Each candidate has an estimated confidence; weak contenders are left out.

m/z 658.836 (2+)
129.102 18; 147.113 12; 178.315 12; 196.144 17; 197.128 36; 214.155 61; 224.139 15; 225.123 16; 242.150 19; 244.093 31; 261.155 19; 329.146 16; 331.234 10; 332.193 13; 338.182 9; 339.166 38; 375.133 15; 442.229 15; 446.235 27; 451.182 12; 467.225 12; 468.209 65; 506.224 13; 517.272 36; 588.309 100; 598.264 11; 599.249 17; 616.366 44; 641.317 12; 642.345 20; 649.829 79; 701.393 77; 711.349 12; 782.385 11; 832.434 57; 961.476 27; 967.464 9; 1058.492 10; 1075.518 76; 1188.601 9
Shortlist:
#1 QLNEMIAANANK, secure, 99%
Modifications: none
Calculated monoisotopic mass: 1315.6554 Da
Matched peaks:
588.309  y6
649.829  precursor-H2O++
701.393  y7
1075.518  y10
468.209  b4-NH3
214.155  a2
832.434  y8
339.166  b3-NH3
517.272  y5
244.093  internal-NE
446.235  y4
961.476  y9
261.155  y2
242.150  b2
129.102  y1-H2O
599.249  b5-NH3
225.123  b2-NH3
375.133  internal-NEM
224.139  b2-H2O
332.193  y3
711.349  b6-H2O
467.225  b4-H2O
147.113  y1
598.264  b5-H2O
782.385  b7-H2O
1058.492  y10-NH3
967.464  b9-H2O
1188.601  y11
338.182  b3-H2O

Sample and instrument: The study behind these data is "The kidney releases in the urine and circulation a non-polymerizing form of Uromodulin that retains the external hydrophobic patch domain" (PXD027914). Recorded for this sample: organism: Homo sapiens; method: Orbitrap Fusion Lumos, trypsin digest, EThcD. Protease used: trypsin. Acquired with HCD fragmentation.